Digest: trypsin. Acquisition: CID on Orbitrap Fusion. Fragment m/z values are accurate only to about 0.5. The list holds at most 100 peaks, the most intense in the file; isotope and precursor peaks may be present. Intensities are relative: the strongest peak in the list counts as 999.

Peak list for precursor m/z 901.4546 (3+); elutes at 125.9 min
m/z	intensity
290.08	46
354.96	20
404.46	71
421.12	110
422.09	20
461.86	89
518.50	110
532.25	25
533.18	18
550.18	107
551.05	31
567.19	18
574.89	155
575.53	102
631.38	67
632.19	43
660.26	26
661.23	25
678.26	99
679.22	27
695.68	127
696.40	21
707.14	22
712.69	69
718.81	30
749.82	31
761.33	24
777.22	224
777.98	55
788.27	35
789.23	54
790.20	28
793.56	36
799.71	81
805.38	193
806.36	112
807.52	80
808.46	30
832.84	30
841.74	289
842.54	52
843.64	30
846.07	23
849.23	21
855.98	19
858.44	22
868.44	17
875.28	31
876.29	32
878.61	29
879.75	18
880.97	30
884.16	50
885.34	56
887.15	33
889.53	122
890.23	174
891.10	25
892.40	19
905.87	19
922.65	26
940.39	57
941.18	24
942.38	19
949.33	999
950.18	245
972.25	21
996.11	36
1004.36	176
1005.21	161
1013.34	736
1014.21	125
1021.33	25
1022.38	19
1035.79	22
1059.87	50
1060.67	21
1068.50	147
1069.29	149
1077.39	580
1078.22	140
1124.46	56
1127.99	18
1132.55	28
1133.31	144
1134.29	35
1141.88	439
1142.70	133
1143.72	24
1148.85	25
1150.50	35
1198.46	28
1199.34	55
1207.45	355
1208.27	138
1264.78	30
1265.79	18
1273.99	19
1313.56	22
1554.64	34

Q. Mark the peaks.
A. b2 at 290.08 | b3 at 421.12 | b3 isotope at 422.09 | y5^2+ at 461.86 | y6^2+ or y10^3+ at 518.50 | b4 at 550.18 | b4 isotope at 551.05 | y7^2+ at 574.89 | b5-H2O at 660.26 | b5 at 678.26 | b5 isotope at 679.22 | y9^2+ at 695.68 | y10^2+ at 777.22 | b6-H2O at 788.27 | b6-NH3 at 789.23 | b6-NH3 isotope at 790.20 | y17^3+ at 805.38 | y11^2+ at 841.74 | b7-H2O at 875.28 | b7-NH3 at 876.29 | y5 at 922.65 | y13^2+ at 949.33 | b8-NH3 or y14-H2O^2+ at 1004.36 | y14^2+ at 1013.34 | b8 at 1021.33 | b8 isotope at 1022.38 | y6 at 1035.79 | y15-H2O^2+ or y15-NH3^2+ at 1068.50 | y15^2+ at 1077.39 | y16^2+ at 1141.88 | y7 at 1148.85 | b9 at 1150.50 | y17^2+ at 1207.45 | b18^2+ at 1264.78 | b10 at 1313.56 | b12 at 1554.64

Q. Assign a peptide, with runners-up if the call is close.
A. C(cam)EMEQQSQEYQILLDVK(tmtpro)TR (prob. 0.99)

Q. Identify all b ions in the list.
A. b2, b3, b4, b5, b8, b9, b10, b12 and b18.

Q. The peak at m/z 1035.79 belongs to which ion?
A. For m/z 1035.79, the assignment is y6: the last 6 residues (LDVKTR), charge 1+.

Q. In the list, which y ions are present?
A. y5, y6, y7, y9, y10, y11, y13, y14, y15, y16 and y17.

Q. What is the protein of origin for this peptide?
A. Keratin, type I cytoskeletal 16 (KRT16, P08779), residues 391 to 409.